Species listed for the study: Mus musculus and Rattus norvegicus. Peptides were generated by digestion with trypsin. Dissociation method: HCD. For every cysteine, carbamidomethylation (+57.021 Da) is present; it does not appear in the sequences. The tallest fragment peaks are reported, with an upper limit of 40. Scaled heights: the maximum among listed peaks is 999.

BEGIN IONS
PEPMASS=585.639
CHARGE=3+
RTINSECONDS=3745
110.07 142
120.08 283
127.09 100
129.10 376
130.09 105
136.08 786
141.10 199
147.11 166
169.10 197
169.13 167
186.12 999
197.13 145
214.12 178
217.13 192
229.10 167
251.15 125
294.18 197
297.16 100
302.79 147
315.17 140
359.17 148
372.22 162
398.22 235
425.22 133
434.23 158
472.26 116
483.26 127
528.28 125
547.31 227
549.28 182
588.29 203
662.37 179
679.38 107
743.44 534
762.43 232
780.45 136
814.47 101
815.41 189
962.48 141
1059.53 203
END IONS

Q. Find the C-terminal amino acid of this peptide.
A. K, that is, lysine.

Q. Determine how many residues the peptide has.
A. 15 residues in total.

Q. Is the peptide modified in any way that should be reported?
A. None.

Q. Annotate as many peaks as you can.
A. 147.11 (y1 +K), 294.18 (y2 +F), 425.22 (y3 +M), 588.29 (y4 +Y), 815.41 (y6 +NL), 962.48 (y7 +F), 1059.53 (y8 +P), 214.12 (b2 +NV), 528.28 (b5 +GKE), 129.10 (y1-H2O), 130.09 (y1-NH3), 186.12 (a2), 141.10 (int(PA-CO)), 169.10 (int(PA)), 297.16 (int(GKE-H2O)), 315.17 (int(GKE)), 359.17 (int(PFN)), 472.26 (int(PFNL)), 120.08 (imm(F)), 136.08 (imm(Y))

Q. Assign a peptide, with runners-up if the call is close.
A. NVGKEPAPFNLYMFK
Estimated confidence: 99%
Lower-ranked matches: none in contention
Looks chimeric with: IHFPLATYAPVISAEK/3 at m/z 586.33, with 251.15 (b2), 398.22 (b3), 434.23 (y4), 547.31 (y5), 743.44 (y7), 814.47 (y8)